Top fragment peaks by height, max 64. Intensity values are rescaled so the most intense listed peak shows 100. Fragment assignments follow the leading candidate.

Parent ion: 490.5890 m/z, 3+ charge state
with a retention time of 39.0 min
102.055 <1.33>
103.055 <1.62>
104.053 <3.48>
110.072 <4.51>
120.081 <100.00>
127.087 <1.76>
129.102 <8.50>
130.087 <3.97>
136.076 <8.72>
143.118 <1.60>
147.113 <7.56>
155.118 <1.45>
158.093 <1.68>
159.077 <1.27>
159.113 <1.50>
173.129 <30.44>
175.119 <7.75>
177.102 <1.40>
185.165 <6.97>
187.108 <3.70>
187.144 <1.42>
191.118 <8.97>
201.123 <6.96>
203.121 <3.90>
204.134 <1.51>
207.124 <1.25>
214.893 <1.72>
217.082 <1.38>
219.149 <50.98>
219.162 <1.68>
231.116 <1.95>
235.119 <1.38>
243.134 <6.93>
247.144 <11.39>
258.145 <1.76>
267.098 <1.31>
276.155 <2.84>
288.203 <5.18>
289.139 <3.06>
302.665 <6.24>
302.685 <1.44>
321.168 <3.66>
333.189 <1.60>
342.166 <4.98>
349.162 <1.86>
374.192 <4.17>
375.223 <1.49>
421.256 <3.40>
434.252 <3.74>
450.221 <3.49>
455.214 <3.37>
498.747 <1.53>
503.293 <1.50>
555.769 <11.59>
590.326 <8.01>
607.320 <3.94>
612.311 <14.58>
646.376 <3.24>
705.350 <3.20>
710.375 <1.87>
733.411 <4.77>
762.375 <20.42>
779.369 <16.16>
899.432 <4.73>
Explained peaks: 175.12 (y1+) | 333.19 (y3+) | 503.29 (y5+) | 590.33 (y6+) | 705.35 (y7+) | 762.38 (y8+) | 899.43 (y9+) | 450.22 (y9++) | 498.75 (y10++) | 555.77 (y12++) | 612.31 (y13++) | 247.14 (b2+) | 158.09 (y1-NH3+) | 219.15 (a2+) | 159.08 (TG internal) | 207.12 (PH-CO internal) | 235.12 (PH internal) | 258.15 (SGL internal) | 349.16 (GGPH internal) | 110.07 (H immonium) | 120.08 (F immonium)
Leading candidate: FVIGGPHGDSGLTGR (0.99)
Precursor error: +2.0 ppm
Explained intensity: 57%
Bonds covered: 10 of 14
Neutral mass: 1468.745 Da

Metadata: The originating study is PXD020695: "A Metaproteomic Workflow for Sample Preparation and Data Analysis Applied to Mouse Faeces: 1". Experimental condition: organism: mouse gut metagenome; material: faeces. Enzyme: trypsin. The measurements used Q Exactive HF as the mass spectrometer and HCD for fragmentation.